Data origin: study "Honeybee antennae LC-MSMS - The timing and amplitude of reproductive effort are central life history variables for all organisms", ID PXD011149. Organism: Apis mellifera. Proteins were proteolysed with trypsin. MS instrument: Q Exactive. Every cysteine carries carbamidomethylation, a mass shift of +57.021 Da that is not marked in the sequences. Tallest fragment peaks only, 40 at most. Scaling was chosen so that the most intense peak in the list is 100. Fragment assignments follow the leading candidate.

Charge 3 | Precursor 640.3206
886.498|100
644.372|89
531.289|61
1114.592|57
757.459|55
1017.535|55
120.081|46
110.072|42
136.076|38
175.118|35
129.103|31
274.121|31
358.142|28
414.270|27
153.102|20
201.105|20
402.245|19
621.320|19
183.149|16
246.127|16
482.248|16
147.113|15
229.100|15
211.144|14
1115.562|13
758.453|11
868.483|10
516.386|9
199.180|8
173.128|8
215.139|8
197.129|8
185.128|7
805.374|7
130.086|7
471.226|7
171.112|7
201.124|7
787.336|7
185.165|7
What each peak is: y7+ at 886.498; y5+ at 644.372; y4+ at 531.289; y9+ at 1114.592; y6+ at 757.459; y8+ at 1017.535; y1+ at 175.118; b2+ at 274.121; internal PME at 358.142; internal MP-CO at 201.105; y3+ at 402.245; a2+ at 246.127; internal MP at 229.100; y7-H2O+ at 868.483; internal PMEL at 471.226; internal IG at 171.112; b7-H2O+ at 787.336
Putative IDs:
#1 ICIGETMPMELIENLR (secure)
Chemical formula: C81H139N21O26S3
Monoisotopic mass: 1917.9362 Da
Intensity explained: 61%
Bonds covered: 9 of 15
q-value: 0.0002
Precursor neutral mass: 1917.940 Da